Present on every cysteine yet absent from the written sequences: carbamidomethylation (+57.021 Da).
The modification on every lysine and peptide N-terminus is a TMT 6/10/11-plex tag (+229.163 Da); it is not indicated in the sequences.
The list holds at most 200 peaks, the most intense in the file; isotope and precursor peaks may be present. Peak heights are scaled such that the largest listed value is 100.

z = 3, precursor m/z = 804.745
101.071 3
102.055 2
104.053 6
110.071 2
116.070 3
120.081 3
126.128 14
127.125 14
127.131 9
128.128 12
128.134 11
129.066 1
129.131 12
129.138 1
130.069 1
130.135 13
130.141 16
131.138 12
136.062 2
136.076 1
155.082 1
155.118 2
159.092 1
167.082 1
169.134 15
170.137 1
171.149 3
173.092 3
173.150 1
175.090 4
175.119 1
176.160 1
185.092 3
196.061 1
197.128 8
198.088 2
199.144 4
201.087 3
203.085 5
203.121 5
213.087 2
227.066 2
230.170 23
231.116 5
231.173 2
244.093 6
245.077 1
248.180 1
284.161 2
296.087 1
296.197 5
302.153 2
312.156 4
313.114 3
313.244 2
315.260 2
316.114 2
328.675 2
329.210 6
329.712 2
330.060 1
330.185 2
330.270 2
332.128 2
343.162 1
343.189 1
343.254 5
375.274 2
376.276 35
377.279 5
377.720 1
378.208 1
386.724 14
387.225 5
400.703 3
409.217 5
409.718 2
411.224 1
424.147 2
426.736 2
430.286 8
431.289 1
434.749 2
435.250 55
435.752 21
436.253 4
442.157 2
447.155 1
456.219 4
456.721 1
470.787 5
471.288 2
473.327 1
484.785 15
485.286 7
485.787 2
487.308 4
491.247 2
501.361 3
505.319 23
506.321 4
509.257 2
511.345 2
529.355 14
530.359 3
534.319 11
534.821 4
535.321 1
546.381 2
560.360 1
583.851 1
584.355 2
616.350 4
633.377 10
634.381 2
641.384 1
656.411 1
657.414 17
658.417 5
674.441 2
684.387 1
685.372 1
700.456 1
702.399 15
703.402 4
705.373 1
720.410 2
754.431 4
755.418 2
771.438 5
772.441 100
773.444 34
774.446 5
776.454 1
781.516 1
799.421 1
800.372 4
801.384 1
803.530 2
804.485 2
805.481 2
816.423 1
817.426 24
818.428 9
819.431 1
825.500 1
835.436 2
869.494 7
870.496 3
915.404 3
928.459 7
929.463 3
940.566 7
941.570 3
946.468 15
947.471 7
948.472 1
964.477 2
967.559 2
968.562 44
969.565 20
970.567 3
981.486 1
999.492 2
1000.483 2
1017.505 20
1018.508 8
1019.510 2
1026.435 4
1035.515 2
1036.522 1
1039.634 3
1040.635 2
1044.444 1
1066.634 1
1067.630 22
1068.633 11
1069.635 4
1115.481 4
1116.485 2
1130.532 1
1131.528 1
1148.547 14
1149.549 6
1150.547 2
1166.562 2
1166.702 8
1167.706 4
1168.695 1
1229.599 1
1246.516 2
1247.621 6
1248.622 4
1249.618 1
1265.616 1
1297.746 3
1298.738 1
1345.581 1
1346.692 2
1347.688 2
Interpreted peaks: 376.276 = y1 +K | 505.319 = y2 +E | 633.377 = y3 +Q | 800.372 = y4 +S(+79.97) | 915.404 = y5 +D | 1044.444 = y6 +E | 1115.481 = y7 +A | 1246.516 = y8 +M | 1345.581 = y9 +V | 343.254 = b1 +L | 430.286 = b2 +S | 529.355 = b3 +V | 657.414 = b4 +Q | 772.441 = b5 +D | 869.494 = b6 +P | 968.562 = b7 +V | 1067.630 = b8 +V | 1166.702 = b9 +V | 1297.746 = b10 +M | 487.308 = y2-H2O | 616.350 = y3-NH3 | 702.399 = y4-H3PO4 | 817.426 = y5-H3PO4 | 409.217 = y5-H3PO4 2+ | 946.468 = y6-H3PO4 | 1026.435 = y6-H2O | 1017.505 = y7-H3PO4 | 509.257 = y7-H3PO4 2+ | 1148.547 = y8-H3PO4 | 1247.621 = y9-H3PO4 | 1346.692 = y10-H3PO4 | 511.345 = b3-H2O | 754.431 = b5-H2O | 755.418 = b5-NH3 | 315.260 = a1 | 501.361 = a3 | 940.566 = a7 | 1039.634 = a8 | 169.134 = internal-PV-CO | 171.149 = internal-VV-CO | 173.092 = internal-AE-CO | 175.090 = internal-MA-CO | 185.092 = internal-DP-CO | 197.128 = internal-PV | 199.144 = internal-VV | 201.087 = internal-AE | 203.085 = internal-MA | 203.121 = internal-VM-CO | 213.087 = internal-DP | 227.066 = internal-ED-H2O | 231.116 = internal-VM | 244.093 = internal-QD | 245.077 = internal-ED | 296.197 = internal-PVV | 302.153 = internal-VMA | 312.156 = internal-DPV | 316.114 = internal-AED | 330.185 = internal-VVM | 332.128 = internal-MAE | 343.162 = internal-VQD | 411.224 = internal-DPVV | 447.155 = internal-MAED | 101.071 = imm(Q) | 102.055 = imm(E) | 104.053 = imm(M) | 230.170 = cleaved tag | 126.128 = reporter | 127.125 = reporter | 127.131 = reporter | 128.128 = reporter | 128.134 = reporter | 129.131 = reporter | 129.138 = reporter | 130.135 = reporter | 130.141 = reporter | 131.138 = reporter | 170.137 = internal-PV-CO 13C | 231.173 = cleaved tag 13C | 377.279 = y1 13C | 409.718 = y5-H3PO4 2+ 13C | 431.289 = b2 13C | 506.321 = y2 13C | 530.359 = b3 13C | 634.381 = y3 13C | 658.417 = b4 13C | 703.402 = y4-H3PO4 13C | 773.444 = b5 13C | 774.446 = b5 13C2 | 818.428 = y5-H3PO4 13C | 819.431 = y5-H3PO4 13C2 | 870.496 = b6 13C | 941.570 = a7 13C | 947.471 = y6-H3PO4 13C | 948.472 = y6-H3PO4 13C2 | 969.565 = b7 13C | 970.567 = b7 13C2 | 1018.508 = y7-H3PO4 13C | 1019.510 = y7-H3PO4 13C2 | 1040.635 = a8 13C | 1068.633 = b8 13C | 1069.635 = b8 13C2 | 1116.485 = y7 13C | 1149.549 = y8-H3PO4 13C | 1150.547 = y8-H3PO4 13C2 | 1167.706 = b9 13C | 1248.622 = y9-H3PO4 13C | 1249.618 = y9-H3PO4 13C2 | 1347.688 = y10-H3PO4 13C
Ranking:
- LSVQDPVVVMAEDS(+79.97)QEK (confidence 0.99)
Mods: phosphorylation on S14; Formula: C95[13C]8H173N22[15N]2O37PS; Monoisotopic mass: 2411.2061 Da; Cleavages seen: 16 of 16; Protein match: Solute carrier family 38 member 10 (Slc38a10, E9PT23); Organism: Rattus norvegicus; Neutral mass: 2411.213 Da

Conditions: The sample under study is from Rattus norvegicus. Experimental condition: strain: INS-1E; material: cell lysate; medium: Krebs-Ringer bicarbonate HEPES buffer; extract: TiO2 phosphopeptide-enriched; multiplexed conditions: high glucose 16.7 mM and low glucose 2.5 mM at 5, 30 and 60 min. Digested with trypsin. The instrument in this experiment was LTQ Orbitrap Elite.